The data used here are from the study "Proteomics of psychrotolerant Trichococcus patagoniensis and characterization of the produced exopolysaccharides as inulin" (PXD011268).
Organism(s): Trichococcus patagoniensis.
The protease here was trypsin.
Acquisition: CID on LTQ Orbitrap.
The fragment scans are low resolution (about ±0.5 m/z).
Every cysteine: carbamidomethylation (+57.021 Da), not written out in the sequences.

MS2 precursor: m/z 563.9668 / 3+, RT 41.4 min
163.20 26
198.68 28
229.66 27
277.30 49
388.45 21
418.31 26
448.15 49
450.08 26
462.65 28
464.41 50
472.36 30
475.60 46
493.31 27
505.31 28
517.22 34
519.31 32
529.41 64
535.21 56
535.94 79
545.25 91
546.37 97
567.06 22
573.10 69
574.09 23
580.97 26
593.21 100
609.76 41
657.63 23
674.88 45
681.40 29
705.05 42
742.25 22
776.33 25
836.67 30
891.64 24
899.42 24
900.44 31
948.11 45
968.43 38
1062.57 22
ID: LLDYAEAGDNVGALLR (confidence 99%)
Molecular formula: C74H120N20O25
Monoisotopic mass: 1688.8733 Da
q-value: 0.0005
Protein's organism: Trichococcus patagoniensis
Observed mass: 1688.879 Da
Identified fragments:
163.20 26 n/a
198.68 28 n/a
229.66 27 n/a
277.30 49 n/a
388.45 21 n/a
418.31 26 n/a
448.15 49 n/a
450.08 26 n/a
462.65 28 n/a
464.41 50 n/a
472.36 30 y4
475.60 46 n/a
493.31 27 y10^2
505.31 28 b4
517.22 34 n/a
519.31 32 n/a
529.41 64 y5
535.21 56 n/a
535.94 79 n/a
545.25 91 n/a
546.37 97 n/a
567.06 22 n/a
573.10 69 n/a
574.09 23 n/a
580.97 26 n/a
593.21 100 y12^2
609.76 41 b12^2
657.63 23 n/a
674.88 45 y13^2
681.40 29 n/a
705.05 42 n/a
742.25 22 n/a
776.33 25 b7
836.67 30 n/a
891.64 24 n/a
899.42 24 n/a
900.44 31 n/a
948.11 45 n/a
968.43 38 n/a
1062.57 22 b10